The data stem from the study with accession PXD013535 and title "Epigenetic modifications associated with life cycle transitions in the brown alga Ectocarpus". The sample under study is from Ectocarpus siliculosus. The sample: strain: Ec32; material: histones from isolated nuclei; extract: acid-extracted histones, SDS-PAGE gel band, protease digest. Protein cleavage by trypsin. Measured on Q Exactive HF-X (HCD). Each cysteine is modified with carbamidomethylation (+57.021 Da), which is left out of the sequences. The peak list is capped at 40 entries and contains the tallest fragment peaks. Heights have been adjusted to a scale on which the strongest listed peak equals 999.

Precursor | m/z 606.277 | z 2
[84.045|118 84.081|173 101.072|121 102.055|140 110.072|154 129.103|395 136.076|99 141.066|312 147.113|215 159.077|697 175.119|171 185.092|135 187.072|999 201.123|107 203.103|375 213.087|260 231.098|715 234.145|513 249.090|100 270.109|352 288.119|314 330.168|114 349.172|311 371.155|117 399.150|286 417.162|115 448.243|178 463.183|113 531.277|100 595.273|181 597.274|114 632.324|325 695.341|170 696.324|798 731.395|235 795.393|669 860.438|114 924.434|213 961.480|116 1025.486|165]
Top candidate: GETEVTM[Oxidation]VN[Deamidated]SK (confidence 99%)
Modifications: oxidation on M7 and deamidation on N9 | Elemental formula: C48H82N12O22S | Share of listed intensity explained: 88% | Backbone bonds with an ion: 9 of 10 | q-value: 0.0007 | From protein: Cytochrome f (petA, D1J7B1) | Position in protein: 219-229 | Organism: Ectocarpus siliculosus | Order not shown by the fragments: G1-E2
Peaks accounted for: 84.05 E-18 immonium; 84.08 K-17 immonium; 102.06 E immonium; 129.10 y1-18; 147.11 y1; 159.08 a2; 187.07 b2; 201.12 int. VT; 203.10 int. ET-28; 213.09 int. ET-18; 231.10 int. ET; 234.15 y2; 249.09 int. TM[Oxidation]; 270.11 b3-18; 288.12 b3; 330.17 int. TEV; 349.17 y3; 399.15 b4-18; 417.16 b4; 448.24 y4; 463.18 int. TM[Oxidation]VN[Deamidated]; 531.28 y5-64; 595.27 y5; 597.27 prec-18(2+); 632.32 y6-64; 696.32 y6; 731.40 y7-64; 795.39 y7; 860.44 y8-64; 924.43 y8; 961.48 y9-64; 1025.49 y9